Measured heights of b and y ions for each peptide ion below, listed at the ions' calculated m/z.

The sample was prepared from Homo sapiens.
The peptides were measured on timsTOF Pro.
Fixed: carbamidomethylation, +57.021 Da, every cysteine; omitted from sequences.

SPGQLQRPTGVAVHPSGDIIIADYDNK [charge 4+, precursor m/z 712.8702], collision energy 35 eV
    370.172 <0.663> = b4
    539.246 <0.626> = y4
    561.307 <0.157> = b11^2+
    611.315 <0.554> = b6
    654.273 <0.566> = y5
    714.889 <0.976> = b14^2+
    725.310 <1.000> = y6
    763.415 <0.904> = b15^2+
    838.394 <0.506> = y7
    864.469 <0.614> = b8
    892.956 <0.879> = b18^2+
    951.478 <0.313> = y8
    1062.582 <0.277> = b21^2+

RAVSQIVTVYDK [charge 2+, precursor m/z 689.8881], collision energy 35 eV
    262.140 <0.589> = y2
    425.203 <1.000> = y3
    524.271 <0.279> = y4
    542.305 <0.659> = b5
    625.319 <0.636> = y5
    655.389 <0.434> = b6
    754.457 <0.566> = b7
    837.472 <0.171> = y7
    855.505 <0.465> = b8
    954.573 <0.597> = b9
    965.530 <0.178> = y8
    1117.636 <0.178> = b10
    1222.668 <0.101> = y11
    1232.663 <0.372> = b11

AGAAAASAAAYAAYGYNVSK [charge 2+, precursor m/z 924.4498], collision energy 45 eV
    200.103 <0.451> = b3
    271.140 <0.443> = b4
    333.213 <0.443> = y3
    342.177 <0.656> = b5
    413.214 <0.451> = b6
    447.256 <0.902> = y4
    500.246 <0.377> = b7
    571.283 <0.697> = b8
    642.321 <1.000> = b9
    667.341 <0.394> = y6
    713.358 <0.418> = b10
    830.404 <0.524> = y7
    876.421 <0.197> = b11
    901.441 <0.500> = y8
    972.479 <0.353> = y9
    1135.542 <0.426> = y10
    1206.579 <0.238> = y11
    1277.616 <0.558> = y12
    1348.653 <0.205> = y13
    1435.685 <0.197> = y14

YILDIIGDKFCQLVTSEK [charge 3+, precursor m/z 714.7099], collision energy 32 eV
    276.155 <0.373> = y2
    277.155 <0.822> = b2
    363.187 <0.361> = y3
    390.239 <0.243> = b3
    464.235 <0.533> = y4
    482.742 <0.308> = y8^2+
    505.266 <0.479> = b4
    516.292 <0.183> = b9^2+
    556.276 <0.343> = y9^2+
    563.304 <0.521> = y5
    618.350 <0.361> = b5
    620.324 <0.355> = y10^2+
    676.388 <0.657> = y6
    706.348 <0.568> = y12^2+
    762.890 <0.373> = y13^2+
    804.446 <0.580> = y7
    819.432 <0.769> = y14^2+
    876.945 <0.367> = y15^2+
    933.487 <0.958> = y16^2+
    933.987 <1.000> = b16^2+
    964.477 <0.083> = y8
    990.030 <0.473> = y17^2+
    1111.545 <0.290> = y9
    1239.640 <0.272> = y10
    1411.689 <0.201> = y12

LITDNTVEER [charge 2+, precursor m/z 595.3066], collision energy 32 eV
    227.175 <0.118> = b2
    304.162 <0.219> = y2
    328.223 <0.205> = b3
    433.204 <0.327> = y3
    443.250 <0.097> = b4
    532.273 <0.225> = y4
    557.293 <0.128> = b5
    633.320 <0.522> = y5
    658.341 <0.140> = b6
    747.363 <0.464> = y6
    862.390 <0.436> = y7
    886.452 <0.079> = b8
    963.438 <1.000> = y8
    1076.522 <0.103> = y9

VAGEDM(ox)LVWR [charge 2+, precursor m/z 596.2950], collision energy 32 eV
    228.134 <0.453> = b3
    357.177 <0.453> = b4
    361.198 <1.000> = y2
    460.267 <0.727> = y3
    472.204 <0.446> = b5
    573.351 <0.453> = y4
    619.239 <0.230> = b6
    720.386 <0.374> = y5
    732.323 <0.360> = b7
    835.413 <0.547> = y6
    964.456 <0.144> = y7
    1021.477 <0.381> = y8
    1092.514 <0.166> = y9

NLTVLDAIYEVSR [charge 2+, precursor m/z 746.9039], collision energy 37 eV
    228.134 <0.125> = b2
    329.182 <0.262> = b3
    361.219 <0.975> = y3
    428.250 <0.925> = b4
    490.262 <1.000> = y4
    541.334 <0.137> = b5
    653.325 <0.712> = y5
    656.361 <0.513> = b6
    727.398 <0.712> = b7
    766.409 <0.288> = y6
    837.446 <0.888> = y7
    952.473 <0.825> = y8
    1065.557 <0.525> = y9
    1164.626 <0.663> = y10
    1265.674 <0.375> = y11

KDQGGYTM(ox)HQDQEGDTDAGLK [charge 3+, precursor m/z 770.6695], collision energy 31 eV
    317.218 <0.344> = y3
    388.255 <0.238> = y4
    517.722 <0.616> = b9^2+
    638.786 <0.238> = y12^2+
    639.264 <0.073> = b11^2+
    649.294 <0.278> = b6
    750.342 <0.537> = b7
    767.815 <0.351> = b13^2+
    853.839 <1.000> = b15^2+
    897.377 <0.199> = b8
    905.421 <0.444> = y9
    969.910 <0.391> = y18^2+
    1025.906 <0.079> = b19^2+
    1033.940 <0.298> = y19^2+
    1034.436 <0.232> = b9
    1082.448 <0.225> = b20^2+
    1091.453 <0.377> = y20^2+
    1148.507 <0.265> = y11

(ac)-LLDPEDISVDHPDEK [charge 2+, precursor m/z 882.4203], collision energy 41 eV
    269.186 <0.575> = b2
    276.155 <0.536> = y2
    384.213 <1.000> = b3
    391.182 <0.366> = y3
    488.235 <0.627> = y4
    610.308 <0.471> = b5
    625.294 <0.549> = y5
    725.335 <0.686> = b6
    740.321 <0.327> = y6
    838.419 <0.248> = b7
    839.389 <0.150> = y7
    925.451 <0.327> = b8
    926.421 <0.418> = y8
    1039.505 <0.235> = y9
    1154.532 <0.307> = y10
    1276.606 <0.418> = b11
    1380.628 <0.196> = y12
    1488.685 <0.340> = b13
    1495.655 <0.268> = y13

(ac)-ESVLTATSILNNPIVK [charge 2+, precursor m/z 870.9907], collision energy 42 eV
    246.181 <0.481> = y2
    259.092 <0.639> = b2
    358.161 <0.571> = b3
    359.265 <0.323> = y3
    456.318 <0.729> = y4
    471.245 <1.000> = b4
    570.361 <0.586> = y5
    572.293 <0.962> = b5
    643.330 <0.496> = b6
    684.404 <0.850> = y6
    744.377 <0.925> = b7
    797.488 <0.993> = y7
    831.409 <0.105> = b8
    910.572 <0.361> = y8
    997.604 <0.534> = y9
    1098.652 <0.842> = y10
    1169.689 <0.542> = y11
    1270.737 <0.301> = y12
    1285.663 <0.684> = b12
    1383.821 <0.195> = y13

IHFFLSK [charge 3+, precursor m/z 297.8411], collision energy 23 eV
    234.145 <0.819> = y2
    251.150 <1.000> = b2
    347.229 <0.452> = y3
    398.219 <0.871> = b3
    494.297 <0.355> = y4
    545.287 <0.439> = b4